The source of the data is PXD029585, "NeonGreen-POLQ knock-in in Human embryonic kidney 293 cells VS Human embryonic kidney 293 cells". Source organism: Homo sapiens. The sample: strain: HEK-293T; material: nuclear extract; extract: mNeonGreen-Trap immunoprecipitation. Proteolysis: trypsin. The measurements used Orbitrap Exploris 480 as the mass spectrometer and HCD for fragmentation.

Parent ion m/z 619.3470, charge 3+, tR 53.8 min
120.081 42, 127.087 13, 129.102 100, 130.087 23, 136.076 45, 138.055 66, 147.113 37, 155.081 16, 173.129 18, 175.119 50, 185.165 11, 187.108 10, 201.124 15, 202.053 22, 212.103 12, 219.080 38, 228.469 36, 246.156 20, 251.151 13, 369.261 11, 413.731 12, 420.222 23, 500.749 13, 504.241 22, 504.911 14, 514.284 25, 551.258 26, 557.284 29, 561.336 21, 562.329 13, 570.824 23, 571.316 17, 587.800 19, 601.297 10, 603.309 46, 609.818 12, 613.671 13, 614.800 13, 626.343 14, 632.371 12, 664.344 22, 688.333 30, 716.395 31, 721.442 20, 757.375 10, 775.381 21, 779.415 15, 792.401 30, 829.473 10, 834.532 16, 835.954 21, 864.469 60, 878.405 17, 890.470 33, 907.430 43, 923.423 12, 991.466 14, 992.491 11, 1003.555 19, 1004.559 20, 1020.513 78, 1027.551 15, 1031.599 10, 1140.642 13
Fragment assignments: 175.119 is y1 | 246.156 is y2 | 504.241 is y4 | 603.309 is y5 | 716.395 is y6 | 829.473 is y7 | 779.415 is y14^2 | 835.954 is y15^2 | 864.469 is y16^2 | 1027.551 is b10 | 514.284 is b10^2 | 1140.642 is b11 | 570.824 is b11^2 | 613.671 is precursor-NH3^3
Peptide: KGLTEREAAALIVEEAR
P(correct): 0.99
Chemical formula: C79H138N24O27; Monoisotopic mass: 1855.0163 Da; Matched intensity: 24%; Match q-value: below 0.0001; Source protein: DNA polymerase theta (POLQ, O75417); Taxon: Homo sapiens
Further peaks fit a co-eluting peptide: AM(+15.99)LDQLMGTSR [z=2] - 219.080 is b2 | 420.222 is y4 | 551.258 is y5 | 664.344 is y6 | 688.333 is b6 | 792.401 is y7 | 907.430 is y8 | 1020.513 is y9